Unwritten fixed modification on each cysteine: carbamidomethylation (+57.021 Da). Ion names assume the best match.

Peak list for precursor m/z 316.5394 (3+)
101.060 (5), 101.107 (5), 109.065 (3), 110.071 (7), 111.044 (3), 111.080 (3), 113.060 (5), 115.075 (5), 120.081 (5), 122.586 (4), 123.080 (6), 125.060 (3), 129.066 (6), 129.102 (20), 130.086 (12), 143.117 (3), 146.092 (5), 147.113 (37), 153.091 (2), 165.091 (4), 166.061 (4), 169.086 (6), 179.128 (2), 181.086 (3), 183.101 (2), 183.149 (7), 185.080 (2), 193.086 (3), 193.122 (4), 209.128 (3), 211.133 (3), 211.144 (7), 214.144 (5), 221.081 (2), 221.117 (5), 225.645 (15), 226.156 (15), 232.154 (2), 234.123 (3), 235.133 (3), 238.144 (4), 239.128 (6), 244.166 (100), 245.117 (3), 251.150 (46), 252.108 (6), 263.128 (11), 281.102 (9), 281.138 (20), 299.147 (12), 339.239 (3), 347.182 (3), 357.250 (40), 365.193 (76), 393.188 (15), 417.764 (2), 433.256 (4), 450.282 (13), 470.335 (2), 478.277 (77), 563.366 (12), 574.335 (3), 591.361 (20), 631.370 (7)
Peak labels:
imm. K	101.107
imm. H	110.071
y2(2+)	122.586
y1-H2O	129.102
y1-NH3	130.086
y1	147.113
y3(2+)	179.128
y2-H2O	226.156
y2	244.166
y3-H2O	339.239
y3	357.250
a5	563.366
b5-NH3	574.335
b5	591.361
Best match: QILHVIPK - low, 55%
Observed mass: 946.596 Da

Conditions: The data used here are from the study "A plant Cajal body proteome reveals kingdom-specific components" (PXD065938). Sample organism: Nicotiana benthamiana. Recorded for this sample: material: leaf nuclear fractions and isolated Cajal bodies; extract: fluorescence-activated sorted nuclei and particles, crosslink reversed; method: label-free, Orbitrap Exploris 480, top20 HCD; pooled peak list. The proteins underwent trypsin digestion. Where isotope peaks gave a fragment's charge, it was converted to its singly charged m/z.